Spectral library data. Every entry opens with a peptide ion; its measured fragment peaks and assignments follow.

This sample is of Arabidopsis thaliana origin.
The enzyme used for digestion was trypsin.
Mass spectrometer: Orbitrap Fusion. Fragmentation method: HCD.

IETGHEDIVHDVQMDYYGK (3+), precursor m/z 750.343
* 110.071 -> 82 imm(H)
* 129.102 -> 29 y1-H2O
* 136.076 -> 45 imm(Y)
* 147.113 -> 29 y1
* 181.632 -> 39
* 204.134 -> 85 y2
* 215.139 -> 77 a2
* 243.134 -> 74 b2
* 253.093 -> 30 internal HD
* 367.198 -> 44 y3
* 502.726 -> 21
* 530.262 -> 50 y4
* 540.207 -> 26
* 617.278 -> 21
* 623.790 -> 59 b11++
* 628.276 -> 49 y10++
* 653.288 -> 27
* 669.633 -> 20 y17+++
* 669.972 -> 55
* 706.978 -> 37
* 726.289 -> 25
* 737.847 -> 24
* 739.813 -> 21
* 776.326 -> 25 y6
* 782.334 -> 47 b7
* 860.391 -> 49 b15++
* 860.889 -> 66 b15++ isotope
* 861.376 -> 23
* 887.363 -> 28 y7-NH3
* 895.418 -> 42 b8
* 904.388 -> 37 y7
* 925.408 -> 27
* 953.923 -> 22
* 994.487 -> 41 b9
* 995.481 -> 50
* 1003.455 -> 46 y8
* 1004.455 -> 100
* 1118.482 -> 55 y9
* 1255.552 -> 36 y10
* 1256.540 -> 26
Confidence in the match: very strong

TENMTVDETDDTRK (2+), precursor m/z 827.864
* 108.085 -> 14
* 109.669 -> 12
* 113.046 -> 17
* 114.598 -> 13
* 118.298 -> 15
* 119.838 -> 14
* 122.549 -> 16
* 158.117 -> 17
* 169.429 -> 19
* 181.622 -> 71
* 191.193 -> 26
* 203.102 -> 37 a2
* 231.097 -> 67 b2
* 345.141 -> 64 b3
* 404.262 -> 51 y3
* 519.291 -> 26 y4
* 712.829 -> 45
* 735.365 -> 30 y6
* 778.890 -> 24
* 864.413 -> 57 y7
* 979.435 -> 100 y8
* 1078.503 -> 79 y9
* 1179.550 -> 90 y10
Confidence in the match: very strong